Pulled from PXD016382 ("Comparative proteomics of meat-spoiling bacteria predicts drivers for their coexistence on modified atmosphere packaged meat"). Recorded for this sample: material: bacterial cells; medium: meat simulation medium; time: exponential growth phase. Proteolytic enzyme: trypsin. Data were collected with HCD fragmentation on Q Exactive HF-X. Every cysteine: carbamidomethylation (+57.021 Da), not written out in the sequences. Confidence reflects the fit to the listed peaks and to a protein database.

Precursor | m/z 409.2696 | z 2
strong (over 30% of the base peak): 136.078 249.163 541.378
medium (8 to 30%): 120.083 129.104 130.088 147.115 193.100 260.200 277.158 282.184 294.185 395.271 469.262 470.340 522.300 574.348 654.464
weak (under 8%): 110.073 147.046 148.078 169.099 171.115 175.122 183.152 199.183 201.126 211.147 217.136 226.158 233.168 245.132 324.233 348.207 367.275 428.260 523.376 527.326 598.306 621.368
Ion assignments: 147.12 (y1 +K) | 260.20 (y2 +L) | 470.34 (y4 +PI) | 541.38 (y5 +A) | 654.46 (y6 +L) | 277.16 (b2 +YL) | 129.10 (y1-H2O) | 130.09 (y1-NH3) | 249.16 (a2) | 169.10 (internal-AP) | 183.15 (internal-PI-CO) | 211.15 (internal-PI) | 282.18 (internal-LAP) | 324.23 (internal-PIL) | 395.27 (internal-LAPI) | 136.08 (imm(Y))
Peptide: YLAPILK (prob. 0.99)
PTMs: none; Formula: C41H68N8O9; Monoisotopic mass: 816.5109 Da; Precursor error: +16.8 ppm; Intensity explained: 66%; Cleavages seen: 5 of 6; From protein: UvrABC system protein A (uvrA, A0AAW9JU16); Position in protein: 933-939; Taxon: Carnobacterium maltaromaticum; Neutral mass: 816.525 Da